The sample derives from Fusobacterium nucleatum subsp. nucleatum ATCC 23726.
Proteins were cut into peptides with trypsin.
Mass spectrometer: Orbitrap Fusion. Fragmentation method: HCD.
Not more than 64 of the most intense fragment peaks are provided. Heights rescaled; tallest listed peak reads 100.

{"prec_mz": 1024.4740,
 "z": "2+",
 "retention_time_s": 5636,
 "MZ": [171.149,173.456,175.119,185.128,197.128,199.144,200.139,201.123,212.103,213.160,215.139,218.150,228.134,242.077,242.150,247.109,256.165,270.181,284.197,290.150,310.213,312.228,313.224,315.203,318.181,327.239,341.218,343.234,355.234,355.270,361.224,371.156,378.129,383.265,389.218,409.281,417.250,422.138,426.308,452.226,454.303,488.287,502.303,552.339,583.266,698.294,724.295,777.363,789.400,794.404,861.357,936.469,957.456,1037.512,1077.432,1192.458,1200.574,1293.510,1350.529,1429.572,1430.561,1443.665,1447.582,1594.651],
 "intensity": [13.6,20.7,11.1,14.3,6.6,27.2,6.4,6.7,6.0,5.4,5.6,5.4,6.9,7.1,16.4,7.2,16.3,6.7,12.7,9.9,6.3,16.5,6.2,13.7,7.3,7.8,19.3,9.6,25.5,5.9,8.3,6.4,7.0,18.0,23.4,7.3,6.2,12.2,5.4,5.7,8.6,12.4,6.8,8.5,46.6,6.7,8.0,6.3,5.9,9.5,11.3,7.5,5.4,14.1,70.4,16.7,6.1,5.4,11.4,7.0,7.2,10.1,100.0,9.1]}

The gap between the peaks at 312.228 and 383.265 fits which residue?
The distance between the peaks is 71.037, which fits the residue mass of alanine (A), 71.037.

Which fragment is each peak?
175.119: y1, 452.226: y3, 583.266: y4, 698.294: y5, 861.357: y6, 1077.432: y8, 1192.458: y9, 1293.510: y10, 1350.529: y11, 1447.582: y12, 724.295: y12 2+, 1594.651: y13, 199.144: b2, 312.228: b3, 383.265: b4, 454.303: b5, 1429.572: y12-H2O, 1430.561: y12-NH3, 171.149: a2, 355.270: a4, 426.308: a5, 185.128: int(IA), 213.160: int(VI), 256.165: int(IAA), 284.197: int(VIA), 290.150: int(AAF), 355.234: int(VIAA), 371.156: int(PGTN(+0.98))

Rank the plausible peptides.
VVIAAFPGTN(+0.98)SEYDMYNR (99%)

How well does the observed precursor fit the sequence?
Calc. m/z 1024.4751, error -1.1 ppm.

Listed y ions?
y1, y3, y4, y5, y6, y8, y9, y10, y11, y12 and y13.

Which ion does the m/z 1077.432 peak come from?
The signal at m/z 1077.432 is annotated y8: the last 8 residues (SEYDMYNR), charge 1+.

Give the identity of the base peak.
The m/z 1447.582 peak is y12, meaning the last 12 residues (PGTNSEYDMYNR), charge 1+.